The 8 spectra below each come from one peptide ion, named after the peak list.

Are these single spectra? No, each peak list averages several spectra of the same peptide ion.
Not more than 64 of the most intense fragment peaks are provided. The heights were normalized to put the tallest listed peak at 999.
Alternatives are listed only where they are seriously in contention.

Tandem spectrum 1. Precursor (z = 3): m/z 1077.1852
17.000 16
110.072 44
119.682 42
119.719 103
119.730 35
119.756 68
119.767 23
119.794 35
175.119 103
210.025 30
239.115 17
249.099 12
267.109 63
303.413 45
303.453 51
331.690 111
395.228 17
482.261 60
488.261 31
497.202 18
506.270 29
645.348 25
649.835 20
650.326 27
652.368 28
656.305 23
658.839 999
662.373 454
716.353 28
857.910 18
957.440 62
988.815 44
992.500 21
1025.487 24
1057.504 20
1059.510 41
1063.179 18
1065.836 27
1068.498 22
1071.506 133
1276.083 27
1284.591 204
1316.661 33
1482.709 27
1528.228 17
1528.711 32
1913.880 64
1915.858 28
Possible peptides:
1. HEFNYQQAVERLPGEDPSQLNDPAYRR: fairly high
Ion assignments:
658.839  y11++
662.373  y5+
1284.591  b22++
1071.506  precursor-NH3+++
331.690  y5++
175.119  y1+
1913.880  b16+
267.109  b2+
957.440  b16++
110.072  imm H
1316.661  y11+
1528.711  b26++ 13C
488.261  int(PAYR)
716.353  y12++
650.326  y11-NH3++
1276.083  b22-NH3++
645.348  y5-NH3+
992.500  y17++
649.835  y11-H2O++
857.910  y15++
1528.228  b26++
239.115  a2+
249.099  b2-H2O+

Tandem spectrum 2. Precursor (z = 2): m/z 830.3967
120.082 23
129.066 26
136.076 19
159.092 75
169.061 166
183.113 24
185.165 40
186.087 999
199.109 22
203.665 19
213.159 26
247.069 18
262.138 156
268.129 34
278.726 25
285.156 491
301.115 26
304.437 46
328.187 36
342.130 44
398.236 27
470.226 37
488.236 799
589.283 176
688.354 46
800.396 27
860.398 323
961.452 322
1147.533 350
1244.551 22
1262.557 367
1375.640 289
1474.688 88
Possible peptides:
1. GQVLDWTGDVTPEDK: high
From protein: NAD-dependent protein deacylase (cobB, P75960); Location: 159-173; Species: Escherichia coli
Ion assignments:
186.087  b2+
488.236  y4+
285.156  b3+
1262.557  y11+
1147.533  y10+
860.398  y8+
961.452  y9+
1375.640  y12+
589.283  y5+
169.061  b2-NH3+
262.138  y2+
1474.688  y13+
159.092  imm W
688.354  y6+
342.130  int(PED)
185.165  int(VL-CO)
470.226  y4-H2O+
328.187  int(VLD)
268.129  b3-NH3+
398.236  b4+
800.396  b7+
213.159  int(VL)
1244.551  y11-H2O+
199.109  int(TP)

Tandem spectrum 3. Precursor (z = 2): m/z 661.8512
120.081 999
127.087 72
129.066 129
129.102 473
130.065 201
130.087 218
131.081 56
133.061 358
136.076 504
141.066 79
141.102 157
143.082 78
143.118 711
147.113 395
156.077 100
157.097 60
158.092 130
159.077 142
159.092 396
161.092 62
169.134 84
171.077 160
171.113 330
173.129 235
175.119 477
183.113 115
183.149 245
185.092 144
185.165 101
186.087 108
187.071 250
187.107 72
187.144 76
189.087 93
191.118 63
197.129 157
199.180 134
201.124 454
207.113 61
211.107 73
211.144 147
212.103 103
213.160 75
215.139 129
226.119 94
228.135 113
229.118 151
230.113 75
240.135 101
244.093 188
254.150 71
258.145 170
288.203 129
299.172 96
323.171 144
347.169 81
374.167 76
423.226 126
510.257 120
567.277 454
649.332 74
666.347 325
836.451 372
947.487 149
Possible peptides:
1. GISTQGLVGSFEK: high
Ion assignments:
120.081  imm F
143.118  a2+
129.102  y1-H2O+
567.277  y5+
147.113  y1+
836.451  y8+
171.113  b2+
666.347  y6+
130.087  y1-NH3+
258.145  b3+
947.487  y9-NH3+
423.226  y3+
510.257  y4+
240.135  b3-H2O+
299.172  int(QGL)
374.167  int(STQG)

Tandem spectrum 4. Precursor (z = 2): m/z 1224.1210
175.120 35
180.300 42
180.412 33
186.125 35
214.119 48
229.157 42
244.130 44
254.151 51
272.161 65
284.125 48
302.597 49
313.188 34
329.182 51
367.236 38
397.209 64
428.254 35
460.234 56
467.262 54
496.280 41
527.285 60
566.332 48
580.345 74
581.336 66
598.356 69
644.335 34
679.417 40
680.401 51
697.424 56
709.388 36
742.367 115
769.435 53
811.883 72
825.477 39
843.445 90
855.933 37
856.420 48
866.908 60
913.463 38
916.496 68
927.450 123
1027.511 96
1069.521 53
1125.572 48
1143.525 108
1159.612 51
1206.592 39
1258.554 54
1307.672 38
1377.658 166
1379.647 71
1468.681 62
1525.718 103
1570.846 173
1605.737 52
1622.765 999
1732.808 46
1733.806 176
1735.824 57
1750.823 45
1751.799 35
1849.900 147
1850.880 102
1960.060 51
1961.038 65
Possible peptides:
1. GITINVVQPGPIDTDANPANGPMR: high
From protein: Cyclic-di-GMP-binding biofilm dispersal mediator protein (bdcA, P39333); Location: 168-191; Species: Escherichia coli
Ion assignments:
1622.765  y16+
1733.806  y17-NH3+
1849.900  y18+
927.450  y9+
742.367  y7+
1143.525  y11+
1525.718  y15+
1850.880  y18+ 13C
580.345  b6-H2O+
811.883  y16++
598.356  b6+
581.336  b6-NH3+
272.161  b3+
1468.681  y14+
866.908  y17-H2O++
460.234  y4+
697.424  b7+
1258.554  y12+
1605.737  y16-NH3+
680.401  b7-NH3+
254.151  b3-H2O+
329.182  int(TIN)
856.420  y8+
214.119  int(NV)
1732.808  y17-H2O+
1750.823  y17+
679.417  b7-H2O+
825.477  b8+
367.236  b4-H2O+
428.254  int(TINV)
175.120  y1+
186.125  int(NV-CO)
1751.799  y17+ 13C
313.188  int(NVV)

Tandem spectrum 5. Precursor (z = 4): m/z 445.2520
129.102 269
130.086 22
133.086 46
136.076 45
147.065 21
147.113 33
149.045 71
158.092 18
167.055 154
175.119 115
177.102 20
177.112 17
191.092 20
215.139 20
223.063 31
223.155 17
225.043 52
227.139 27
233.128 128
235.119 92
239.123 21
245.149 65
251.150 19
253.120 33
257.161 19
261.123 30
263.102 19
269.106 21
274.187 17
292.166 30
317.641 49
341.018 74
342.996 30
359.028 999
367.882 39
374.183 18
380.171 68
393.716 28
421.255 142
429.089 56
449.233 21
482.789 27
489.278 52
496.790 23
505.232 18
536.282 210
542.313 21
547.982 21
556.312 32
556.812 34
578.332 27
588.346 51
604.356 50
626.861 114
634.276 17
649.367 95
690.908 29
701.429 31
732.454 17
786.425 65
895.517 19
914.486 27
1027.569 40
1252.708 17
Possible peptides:
1. HPYKPKLQHIDFVR: high
From protein: Large ribosomal subunit protein bL25 (rplY, P68919); Location: 80-93; Species: Escherichia coli
Ion assignments:
536.282  y4+
421.255  y3+
175.119  y1+
626.861  y10++
649.367  y5+
235.119  b2+
380.171  b3-H2O+
786.425  y6+
604.356  int(PKLQH)
136.076  imm Y
1027.569  y8+
556.812  b9-H2O++ 13C
556.312  b9-H2O++
690.908  y11++
393.716  y6++
914.486  y7+
578.332  y9++
496.790  b8++
449.233  y7-NH3++
257.161  y2-NH3+
158.092  y1-NH3+
274.187  y2+
1252.708  y10+

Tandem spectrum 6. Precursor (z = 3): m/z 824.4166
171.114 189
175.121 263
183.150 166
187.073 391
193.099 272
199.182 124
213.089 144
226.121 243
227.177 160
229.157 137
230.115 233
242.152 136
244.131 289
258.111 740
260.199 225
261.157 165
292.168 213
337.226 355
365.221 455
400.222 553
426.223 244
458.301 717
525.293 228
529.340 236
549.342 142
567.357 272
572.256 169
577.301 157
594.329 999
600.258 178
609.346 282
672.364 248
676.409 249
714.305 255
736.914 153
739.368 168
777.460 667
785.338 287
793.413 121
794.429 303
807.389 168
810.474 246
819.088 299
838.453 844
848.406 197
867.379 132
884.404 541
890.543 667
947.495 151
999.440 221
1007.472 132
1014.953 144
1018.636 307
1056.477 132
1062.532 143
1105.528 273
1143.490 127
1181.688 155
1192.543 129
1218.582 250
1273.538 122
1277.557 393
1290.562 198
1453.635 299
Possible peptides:
1. GYQNHNAVN(+0.98)GSFYKLTFAPTLK: high
Ion assignments:
458.301  y4+
890.543  y8+
777.460  y7+
884.404  b8+
1018.636  y9+
794.429  y14++
1453.635  b13+
785.338  b7+
193.099  a2+
714.305  b6+
676.409  y6+
529.340  y5+
260.199  y2+
999.440  b9+
1290.562  b12+
600.258  b5+
572.256  b11++
1181.688  y10+
736.914  y13++
1007.472  b18++
867.379  b8-NH3+
1056.477  b10+
1143.490  b11+
1273.538  b12-NH3+

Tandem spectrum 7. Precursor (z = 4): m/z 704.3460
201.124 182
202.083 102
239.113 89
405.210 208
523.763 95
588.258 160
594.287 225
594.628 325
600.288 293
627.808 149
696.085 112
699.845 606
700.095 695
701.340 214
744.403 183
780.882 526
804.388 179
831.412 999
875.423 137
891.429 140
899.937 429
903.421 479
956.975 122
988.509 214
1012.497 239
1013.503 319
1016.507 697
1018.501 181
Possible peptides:
1. GRMNELMALHTGQSLEQIERDTER: fairly high
From protein: ATP-dependent Clp protease proteolytic subunit (clpP, P0A6G7); Location: 161-184; Species: Escherichia coli
Ion assignments:
831.412  y14++
1016.507  b9+
700.095  precursor-NH3++++
699.845  precursor-H2O++++
780.882  y13++
903.421  b8+
899.937  y15++
600.288  y15+++
701.340  b6+
988.509  a9+
405.210  y3+
201.124  int(SL)
588.258  b5+
627.808  b11++
891.429  y15-NH3++
875.423  a8+
523.763  y8++
239.113  int(HT)

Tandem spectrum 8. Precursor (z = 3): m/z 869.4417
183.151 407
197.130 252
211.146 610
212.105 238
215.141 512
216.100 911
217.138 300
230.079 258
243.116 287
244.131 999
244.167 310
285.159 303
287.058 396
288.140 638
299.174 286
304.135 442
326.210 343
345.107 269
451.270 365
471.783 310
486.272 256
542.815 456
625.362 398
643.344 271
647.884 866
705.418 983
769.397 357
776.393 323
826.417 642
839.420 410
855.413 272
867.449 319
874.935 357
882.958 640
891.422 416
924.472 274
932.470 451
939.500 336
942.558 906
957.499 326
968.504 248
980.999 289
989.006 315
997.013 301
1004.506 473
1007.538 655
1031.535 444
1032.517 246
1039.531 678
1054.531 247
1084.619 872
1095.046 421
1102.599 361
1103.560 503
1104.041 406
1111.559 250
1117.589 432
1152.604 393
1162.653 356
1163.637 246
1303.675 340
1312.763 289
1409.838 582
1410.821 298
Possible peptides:
1. GVMLQTLDSLWKEHLAAM(+15.99)DYLR: fairly high
From protein: Protein translocase subunit SecA (secA, P10408); Location: 765-786; Species: Escherichia coli
Ion assignments:
1039.531  y17++
1007.538  y17-CH4SO++
288.140  b3+
1103.560  y18++
932.470  y15++
1095.046  y18-NH3++
451.270  y3+
1303.675  precursor++
989.006  y16++
855.413  y7+
968.504  y8+

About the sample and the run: Organism of origin: Escherichia coli. Spectra were acquired by HCD fragmentation.